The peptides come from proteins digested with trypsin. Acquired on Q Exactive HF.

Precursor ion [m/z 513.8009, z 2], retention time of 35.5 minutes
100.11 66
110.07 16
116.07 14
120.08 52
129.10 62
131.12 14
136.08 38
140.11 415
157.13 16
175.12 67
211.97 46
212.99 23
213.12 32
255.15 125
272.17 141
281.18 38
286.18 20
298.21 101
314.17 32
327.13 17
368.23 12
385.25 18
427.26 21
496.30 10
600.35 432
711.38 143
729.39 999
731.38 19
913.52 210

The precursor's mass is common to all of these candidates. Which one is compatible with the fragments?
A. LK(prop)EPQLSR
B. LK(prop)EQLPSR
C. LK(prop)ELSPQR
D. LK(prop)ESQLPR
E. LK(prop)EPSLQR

Candidate D: LK(prop)ESQLPR.

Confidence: probable, 90%
Peak identities:
y1	175.12
y2	272.17
y3	385.25
y5	600.35
y6	729.39
y7	913.52
b2	298.21
b3	427.26
y2-NH3	255.15
y3-NH3	368.23
y6-H2O	711.38
b2-NH3	281.18
K(prop)E-CO internal	286.18
K(prop)E internal	314.17